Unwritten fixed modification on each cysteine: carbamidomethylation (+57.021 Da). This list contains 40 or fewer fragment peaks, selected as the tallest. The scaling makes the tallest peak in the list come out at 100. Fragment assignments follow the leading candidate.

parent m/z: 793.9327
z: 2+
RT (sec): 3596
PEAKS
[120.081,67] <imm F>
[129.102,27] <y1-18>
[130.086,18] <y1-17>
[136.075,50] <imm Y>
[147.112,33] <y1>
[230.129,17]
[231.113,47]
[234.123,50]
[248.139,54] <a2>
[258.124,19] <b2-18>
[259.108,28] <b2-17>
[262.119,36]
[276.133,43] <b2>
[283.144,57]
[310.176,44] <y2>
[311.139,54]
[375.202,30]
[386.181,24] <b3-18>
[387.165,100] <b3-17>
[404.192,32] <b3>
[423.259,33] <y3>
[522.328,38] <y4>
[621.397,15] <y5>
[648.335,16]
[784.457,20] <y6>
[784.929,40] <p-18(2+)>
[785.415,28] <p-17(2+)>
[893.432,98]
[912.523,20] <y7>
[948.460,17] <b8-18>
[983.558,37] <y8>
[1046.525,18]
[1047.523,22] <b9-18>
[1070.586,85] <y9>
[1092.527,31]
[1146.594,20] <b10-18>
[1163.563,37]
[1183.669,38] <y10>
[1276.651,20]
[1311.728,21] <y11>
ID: QFQLSAQYVVLYK [0.99]
Modifications: none; Chemical formula: C76H115N17O20; Monoisotopic mass: 1585.8504 Da; Mass error: +0.3 ppm; Intensity explained: 66%; Backbone bonds with an ion: 11 of 12

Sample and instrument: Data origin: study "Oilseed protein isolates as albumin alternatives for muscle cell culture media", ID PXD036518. Sample conditions: organism: Glycine max; material: soybean protein isolate; extract: alkaline extraction, acid precipitation, soluble at pH 7.2, ultrafiltration 3 kDa. Digest: trypsin. Tandem mass spectra were obtained on Orbitrap Exploris 480 by means of HCD fragmentation.